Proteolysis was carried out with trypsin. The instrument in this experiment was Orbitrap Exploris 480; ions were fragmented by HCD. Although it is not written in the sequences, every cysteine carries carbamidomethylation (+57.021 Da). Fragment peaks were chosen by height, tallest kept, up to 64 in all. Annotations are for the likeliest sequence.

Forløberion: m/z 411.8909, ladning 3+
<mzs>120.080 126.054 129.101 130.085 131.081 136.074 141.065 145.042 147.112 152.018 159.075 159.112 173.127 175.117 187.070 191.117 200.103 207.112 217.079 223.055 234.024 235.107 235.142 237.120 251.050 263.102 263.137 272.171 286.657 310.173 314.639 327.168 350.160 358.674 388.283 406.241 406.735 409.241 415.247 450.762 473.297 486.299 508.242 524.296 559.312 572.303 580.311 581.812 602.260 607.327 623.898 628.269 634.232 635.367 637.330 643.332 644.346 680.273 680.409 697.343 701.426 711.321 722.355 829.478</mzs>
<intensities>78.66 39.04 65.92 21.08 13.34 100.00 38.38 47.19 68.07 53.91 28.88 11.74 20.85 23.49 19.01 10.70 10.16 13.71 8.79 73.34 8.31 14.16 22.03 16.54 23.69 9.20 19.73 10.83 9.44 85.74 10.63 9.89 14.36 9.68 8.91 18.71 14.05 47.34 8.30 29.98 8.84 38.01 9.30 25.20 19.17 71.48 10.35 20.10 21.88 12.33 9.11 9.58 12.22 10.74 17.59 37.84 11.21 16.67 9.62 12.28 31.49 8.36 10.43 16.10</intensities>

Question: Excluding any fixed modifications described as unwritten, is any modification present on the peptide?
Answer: The answer is no.

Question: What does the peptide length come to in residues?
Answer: It has 11 residues.

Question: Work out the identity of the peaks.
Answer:
120.080 → immonium F
486.299 → y4
701.426 → y6
450.762 → y8++
159.075 → a2
524.296 → y9++
175.117 → y1
235.142 → y4-NH3++
581.812 → y10++
187.070 → b2
406.241 → y7-H2O++
829.478 → y7
406.735 → y7-NH3++
415.247 → y7++

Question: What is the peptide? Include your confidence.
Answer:
  ADFAQSKPTLR | confident

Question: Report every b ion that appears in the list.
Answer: b2.

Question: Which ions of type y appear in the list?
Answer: y1, y4, y6, y7, y8, y9 and y10.